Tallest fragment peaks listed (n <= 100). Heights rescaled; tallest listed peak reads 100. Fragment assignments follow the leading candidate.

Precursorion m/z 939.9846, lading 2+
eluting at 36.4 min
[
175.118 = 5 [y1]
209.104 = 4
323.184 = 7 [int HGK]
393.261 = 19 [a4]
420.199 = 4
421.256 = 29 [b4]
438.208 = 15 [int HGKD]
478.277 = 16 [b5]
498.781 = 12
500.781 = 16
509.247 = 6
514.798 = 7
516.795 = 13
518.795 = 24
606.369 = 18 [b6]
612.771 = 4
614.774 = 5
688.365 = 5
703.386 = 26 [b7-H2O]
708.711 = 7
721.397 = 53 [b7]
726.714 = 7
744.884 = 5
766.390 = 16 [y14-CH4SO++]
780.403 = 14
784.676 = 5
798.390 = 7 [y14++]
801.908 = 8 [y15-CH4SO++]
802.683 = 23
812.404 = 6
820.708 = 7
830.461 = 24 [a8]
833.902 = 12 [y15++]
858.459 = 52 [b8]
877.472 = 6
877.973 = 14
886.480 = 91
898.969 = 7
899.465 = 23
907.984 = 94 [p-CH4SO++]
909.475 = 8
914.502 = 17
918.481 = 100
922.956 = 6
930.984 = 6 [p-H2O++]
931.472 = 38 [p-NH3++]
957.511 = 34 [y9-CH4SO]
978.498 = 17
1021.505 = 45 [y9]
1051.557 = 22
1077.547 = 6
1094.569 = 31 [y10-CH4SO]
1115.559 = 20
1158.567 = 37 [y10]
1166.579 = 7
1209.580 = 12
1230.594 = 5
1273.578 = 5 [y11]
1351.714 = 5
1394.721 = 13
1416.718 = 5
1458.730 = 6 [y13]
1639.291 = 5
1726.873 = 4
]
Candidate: VIAHGKDHPTAATK[Carbamyl]M[Oxidation]SR
Est. probability: 55%
Could also be: none in contention
Precursor neutral mass: 1877.955 Da

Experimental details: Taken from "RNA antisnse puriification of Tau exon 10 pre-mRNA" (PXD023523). The sample was obtained from Homo sapiens. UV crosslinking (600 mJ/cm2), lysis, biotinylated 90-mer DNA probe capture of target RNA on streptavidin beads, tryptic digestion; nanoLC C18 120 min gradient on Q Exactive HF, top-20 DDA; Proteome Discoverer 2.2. Conditions of this sample: strain: SH-SY5Y; material: cells; genotype: stably expressing Tau minigene; treatment: Tau minigene pre-mRNA probe pull-down; extract: RNA antisense purification after UV crosslinking. Digestion: trypsin. For these measurements the instrument was Q Exactive HF and fragmentation was done by HCD.